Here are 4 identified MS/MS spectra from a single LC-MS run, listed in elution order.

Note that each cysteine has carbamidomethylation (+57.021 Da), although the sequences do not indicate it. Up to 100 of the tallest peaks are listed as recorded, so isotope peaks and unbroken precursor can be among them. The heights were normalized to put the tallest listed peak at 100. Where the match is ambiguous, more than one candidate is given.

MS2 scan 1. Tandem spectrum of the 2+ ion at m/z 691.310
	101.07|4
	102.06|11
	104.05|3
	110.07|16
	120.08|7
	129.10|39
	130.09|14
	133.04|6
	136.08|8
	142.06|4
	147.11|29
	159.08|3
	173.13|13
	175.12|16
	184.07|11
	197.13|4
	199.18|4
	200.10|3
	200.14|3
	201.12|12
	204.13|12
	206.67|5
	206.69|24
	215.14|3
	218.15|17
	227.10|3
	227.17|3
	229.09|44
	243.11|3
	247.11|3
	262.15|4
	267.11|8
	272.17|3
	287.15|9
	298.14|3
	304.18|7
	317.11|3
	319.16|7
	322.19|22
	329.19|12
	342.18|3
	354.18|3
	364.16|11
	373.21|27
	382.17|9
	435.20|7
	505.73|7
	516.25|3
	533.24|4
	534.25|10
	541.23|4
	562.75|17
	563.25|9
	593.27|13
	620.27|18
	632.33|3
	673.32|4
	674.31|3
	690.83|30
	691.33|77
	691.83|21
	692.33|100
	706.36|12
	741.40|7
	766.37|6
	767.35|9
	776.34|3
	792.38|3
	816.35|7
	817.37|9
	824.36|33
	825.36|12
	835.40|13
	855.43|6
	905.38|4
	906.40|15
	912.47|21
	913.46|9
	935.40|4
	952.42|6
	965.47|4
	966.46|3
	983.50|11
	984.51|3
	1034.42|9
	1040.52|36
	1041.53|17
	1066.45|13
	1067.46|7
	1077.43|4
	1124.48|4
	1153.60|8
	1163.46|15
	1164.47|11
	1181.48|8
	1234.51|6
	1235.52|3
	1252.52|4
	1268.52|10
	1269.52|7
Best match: ISDNQGFSCPEK (0.99)
Elemental formula: C57H88N16O22S
Matched intensity: 25%
Interpreted peaks:
147.11 y1
373.21 y3
533.24 y4
620.27 y5
767.35 y6
824.36 y7
952.42 y8
1181.48 y10
1268.52 y11
201.12 b2
129.10 y1-H2O
130.09 y1-NH3
935.40 y8-NH3
298.14 b3-H2O
541.23 b5-NH3
173.13 a2
317.11 int. SDN
101.07 immonium Q
102.06 immonium E
120.08 immonium F
133.04 immonium C(cam)
825.36 y7 isotope
1269.52 y11 isotope

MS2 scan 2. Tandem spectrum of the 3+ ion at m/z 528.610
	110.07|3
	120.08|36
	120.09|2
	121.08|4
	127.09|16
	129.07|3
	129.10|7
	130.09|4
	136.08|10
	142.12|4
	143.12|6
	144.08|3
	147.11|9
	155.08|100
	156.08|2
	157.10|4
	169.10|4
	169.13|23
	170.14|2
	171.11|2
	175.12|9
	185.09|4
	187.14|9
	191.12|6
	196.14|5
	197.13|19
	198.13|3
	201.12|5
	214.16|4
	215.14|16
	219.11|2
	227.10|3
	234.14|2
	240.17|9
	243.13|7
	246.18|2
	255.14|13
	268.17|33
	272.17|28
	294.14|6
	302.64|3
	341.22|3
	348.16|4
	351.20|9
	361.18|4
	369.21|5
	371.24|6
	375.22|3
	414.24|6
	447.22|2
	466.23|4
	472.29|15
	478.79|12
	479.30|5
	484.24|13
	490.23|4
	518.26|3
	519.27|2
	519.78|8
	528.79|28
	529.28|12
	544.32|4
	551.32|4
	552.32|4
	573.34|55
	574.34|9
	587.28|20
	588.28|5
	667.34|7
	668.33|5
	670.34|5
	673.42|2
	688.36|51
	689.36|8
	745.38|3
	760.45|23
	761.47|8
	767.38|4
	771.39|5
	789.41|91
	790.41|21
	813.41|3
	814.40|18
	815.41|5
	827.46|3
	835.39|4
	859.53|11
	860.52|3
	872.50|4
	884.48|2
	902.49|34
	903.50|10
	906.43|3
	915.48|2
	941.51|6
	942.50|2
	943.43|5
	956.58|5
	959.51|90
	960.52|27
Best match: (ac)-EKDIPGLTDTTVPR (0.98)
Elemental formula: C68H114N18O25
Matched intensity: 65%
Interpreted peaks:
175.12 y1
272.17 y2
371.24 y3
472.29 y4
573.34 y5
688.36 y6
789.41 y7
902.49 y8
959.51 y9
255.14 y2-NH3
771.39 y7-H2O
884.48 y8-H2O
941.51 y9-H2O
519.78 y10-H2O^2+
127.09 int. PG-CO
143.12 int. GL-CO
155.08 int. PG
169.13 int. VP-CO
171.11 int. GL
187.14 int. LT-CO
197.13 int. VP
201.12 int. TV
215.14 int. LT
268.17 int. IPG
369.21 int. PGLT
484.24 int. PGLTD
156.08 int. PG isotope
170.14 int. VP-CO isotope
198.13 int. VP isotope
574.34 y5 isotope
689.36 y6 isotope
790.41 y7 isotope
903.50 y8 isotope
960.52 y9 isotope

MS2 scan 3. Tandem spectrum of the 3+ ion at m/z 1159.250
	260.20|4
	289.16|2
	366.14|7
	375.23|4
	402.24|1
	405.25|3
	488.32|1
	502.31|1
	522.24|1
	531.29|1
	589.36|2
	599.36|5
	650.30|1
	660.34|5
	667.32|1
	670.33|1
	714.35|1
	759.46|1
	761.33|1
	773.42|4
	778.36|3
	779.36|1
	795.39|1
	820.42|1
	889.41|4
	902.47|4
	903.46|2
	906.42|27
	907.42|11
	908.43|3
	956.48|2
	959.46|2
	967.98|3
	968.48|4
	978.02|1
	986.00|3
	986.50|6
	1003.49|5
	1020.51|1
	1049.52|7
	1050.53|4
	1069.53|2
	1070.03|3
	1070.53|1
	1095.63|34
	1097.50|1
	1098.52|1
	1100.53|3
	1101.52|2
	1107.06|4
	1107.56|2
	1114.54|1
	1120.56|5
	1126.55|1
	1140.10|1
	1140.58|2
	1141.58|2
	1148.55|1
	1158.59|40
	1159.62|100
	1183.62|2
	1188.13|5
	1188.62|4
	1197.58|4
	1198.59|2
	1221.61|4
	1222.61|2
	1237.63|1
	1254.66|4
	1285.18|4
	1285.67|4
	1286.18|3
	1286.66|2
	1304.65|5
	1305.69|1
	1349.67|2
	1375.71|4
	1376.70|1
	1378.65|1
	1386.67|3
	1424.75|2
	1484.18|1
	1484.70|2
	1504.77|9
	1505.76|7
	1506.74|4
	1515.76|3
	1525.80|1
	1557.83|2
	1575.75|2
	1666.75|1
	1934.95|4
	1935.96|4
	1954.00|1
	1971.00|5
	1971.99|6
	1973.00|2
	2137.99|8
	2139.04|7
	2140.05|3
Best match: HQQQQQQPPPPPIPANGQQASSQNEGLTIDLK at M+1 (0.90)
Elemental formula: C148H236N46O51
Matched intensity: 34%
Interpreted peaks:
260.20 y2
375.23 y3
488.32 y4
589.36 y5
759.46 y7
1304.65 y12
1375.71 y13
1971.00 y19
986.00 y19^2+
1188.13 y23^2+
1285.18 y25^2+
522.24 b4
650.30 b5
778.36 b6
906.42 b7
1003.49 b8
1100.53 b9
1197.58 b10
1504.77 b13
986.50 b18^2+
1286.66 y12-H2O
761.33 b6-NH3
889.41 b7-NH3
1954.00 b18-H2O
1120.56 b21-H2O^2+
1349.67 b25-H2O^2+
1378.65 b26-NH3^2+
405.25 int. PPPI
502.31 int. PPPPI
599.36 int. PPPPPI
779.36 b6 isotope
907.42 b7 isotope
1188.62 y23^2+ isotope
1285.67 y25^2+ isotope
1286.18 y25^2+ 2nd isotope
1376.70 y13 isotope
1505.76 b13 isotope
1971.99 y19 isotope
1973.00 y19 2nd isotope

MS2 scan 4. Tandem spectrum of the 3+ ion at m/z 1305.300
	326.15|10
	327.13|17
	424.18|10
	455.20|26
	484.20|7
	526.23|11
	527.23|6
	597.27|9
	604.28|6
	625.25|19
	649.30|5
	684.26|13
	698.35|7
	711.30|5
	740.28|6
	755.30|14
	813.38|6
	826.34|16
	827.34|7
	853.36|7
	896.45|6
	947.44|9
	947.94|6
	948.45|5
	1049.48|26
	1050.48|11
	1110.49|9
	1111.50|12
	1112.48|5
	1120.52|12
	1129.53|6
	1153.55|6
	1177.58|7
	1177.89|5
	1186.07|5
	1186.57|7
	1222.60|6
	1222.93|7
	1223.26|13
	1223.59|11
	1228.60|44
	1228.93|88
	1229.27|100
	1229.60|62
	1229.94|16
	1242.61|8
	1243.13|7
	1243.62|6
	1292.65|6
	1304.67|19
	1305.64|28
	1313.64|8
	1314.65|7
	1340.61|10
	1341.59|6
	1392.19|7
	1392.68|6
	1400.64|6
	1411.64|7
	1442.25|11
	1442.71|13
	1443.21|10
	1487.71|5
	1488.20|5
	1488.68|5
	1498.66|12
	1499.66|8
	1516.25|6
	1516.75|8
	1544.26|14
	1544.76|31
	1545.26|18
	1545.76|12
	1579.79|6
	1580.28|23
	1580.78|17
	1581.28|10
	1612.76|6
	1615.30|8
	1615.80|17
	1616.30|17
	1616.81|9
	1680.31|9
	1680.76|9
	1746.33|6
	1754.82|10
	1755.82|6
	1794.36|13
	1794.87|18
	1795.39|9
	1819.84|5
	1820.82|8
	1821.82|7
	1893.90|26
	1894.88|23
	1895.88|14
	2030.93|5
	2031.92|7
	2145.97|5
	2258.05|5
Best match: NDPPMEAAGFTAQ(deam)VIILNHPGQISAGYAPVLDCHTAH (0.90) or NDPPMEAAGFTAQVIILN(deam)HPGQISAGYAPVLDCHTAH (0.05)
Elemental formula: C172H261N47O54S2
Matched intensity: 67%
Interpreted peaks for the first candidate:
625.25 y5
740.28 y6
853.36 y7
1049.48 y9
1120.52 y10
1340.61 y12
1411.64 y13
1498.66 y14
1893.90 y18
947.44 y18^2+
2030.93 y19
2258.05 y21
1129.53 y21^2+
1186.07 y22^2+
1242.61 y23^2+
1392.19 y26^2+
1442.71 y27^2+
1516.25 y28^2+
1544.76 y29^2+
1580.28 y30^2+
1615.80 y31^2+
1680.31 y32^2+
1794.36 y34^2+
1228.93 y35^3+
327.13 b3
424.18 b4
684.26 b6
755.30 b7
826.34 b8
1177.58 y22-NH3^2+
326.15 int. PPM
455.20 int. PPME
526.23 int. PPMEA
597.27 int. PPMEAA
827.34 b8 isotope
947.94 y18^2+ isotope
948.45 y18^2+ 2nd isotope
1050.48 y9 isotope
1186.57 y22^2+ isotope
1229.27 y35^3+ isotope
1229.60 y35^3+ 2nd isotope
1229.94 y35^3+ 3rd isotope
1392.68 y26^2+ isotope
1443.21 y27^2+ isotope
1499.66 y14 isotope
1516.75 y28^2+ isotope
1545.26 y29^2+ isotope
1545.76 y29^2+ 2nd isotope
1580.78 y30^2+ isotope
1581.28 y30^2+ 2nd isotope
1616.30 y31^2+ isotope
1616.81 y31^2+ 2nd isotope
1794.87 y34^2+ isotope
2031.92 y19 isotope

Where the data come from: The sample under study is from Homo sapiens. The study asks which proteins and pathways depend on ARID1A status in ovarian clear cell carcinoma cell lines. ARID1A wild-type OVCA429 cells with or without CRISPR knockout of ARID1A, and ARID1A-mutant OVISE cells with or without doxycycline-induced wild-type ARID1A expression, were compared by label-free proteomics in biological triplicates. The sample: strain: OVISE; material: cultured cells; genotype: ARID1A mutant with tet-inducible wild-type ARID1A; treatment: vehicle (DMSO); time: 96 h; medium: RPMI 1640 with 10% fetal calf serum. Fragmentation mode: HCD.